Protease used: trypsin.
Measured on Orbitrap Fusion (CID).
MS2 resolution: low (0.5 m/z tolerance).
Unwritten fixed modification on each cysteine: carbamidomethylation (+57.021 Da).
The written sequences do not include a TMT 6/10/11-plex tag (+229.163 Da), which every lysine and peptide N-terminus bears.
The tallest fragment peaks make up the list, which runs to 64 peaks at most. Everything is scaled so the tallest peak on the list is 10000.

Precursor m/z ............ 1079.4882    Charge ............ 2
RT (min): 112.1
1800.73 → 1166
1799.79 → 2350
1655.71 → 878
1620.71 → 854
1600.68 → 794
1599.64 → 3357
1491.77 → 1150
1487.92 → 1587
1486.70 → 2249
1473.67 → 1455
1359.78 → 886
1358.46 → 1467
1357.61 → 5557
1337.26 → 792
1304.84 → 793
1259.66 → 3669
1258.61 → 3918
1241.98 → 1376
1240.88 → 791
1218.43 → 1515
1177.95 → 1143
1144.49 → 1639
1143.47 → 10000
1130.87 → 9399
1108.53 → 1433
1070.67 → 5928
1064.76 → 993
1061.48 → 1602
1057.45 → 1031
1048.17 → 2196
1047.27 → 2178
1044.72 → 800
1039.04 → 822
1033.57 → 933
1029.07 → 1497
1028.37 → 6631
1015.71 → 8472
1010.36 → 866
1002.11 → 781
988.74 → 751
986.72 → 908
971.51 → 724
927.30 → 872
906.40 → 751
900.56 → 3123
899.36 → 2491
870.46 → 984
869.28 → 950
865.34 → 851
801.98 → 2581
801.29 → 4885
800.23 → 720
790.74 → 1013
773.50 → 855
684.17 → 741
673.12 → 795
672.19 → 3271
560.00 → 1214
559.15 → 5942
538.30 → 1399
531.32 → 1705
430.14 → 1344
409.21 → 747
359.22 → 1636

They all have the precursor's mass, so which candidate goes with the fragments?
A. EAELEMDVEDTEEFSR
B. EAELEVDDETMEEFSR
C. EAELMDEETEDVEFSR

Answer: B (EAELEVDDETMEEFSR). Series b and y, matched ions: 17 for A, 22 for B and 15 for C.

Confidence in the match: very high, 99%
What each peak is: 359.22 is b1; 409.21 is y3; 430.14 is b2; 531.32 is a3; 538.30 is y4; 559.15 is b3; 560.00 is b3 iso1; 672.19 is b4; 673.12 is b4 iso1; 773.50 is a5; 800.23 is y13++; 801.29 is b5; 865.34 is y14++; 899.36 is y7; 900.56 is b6; 1010.36 is y8-H2O; 1015.71 is b7; 1028.37 is y8; 1070.67 is prec-H2O++; 1143.47 is y9; 1144.49 is y9 iso1; 1258.61 is y10; 1357.61 is y11; 1358.46 is y11 iso1; 1473.67 is b11-H2O; 1486.70 is y12; 1491.77 is b11; 1599.64 is y13; 1600.68 is y13 iso1; 1620.71 is b12; 1799.79 is y15; 1800.73 is y15 iso1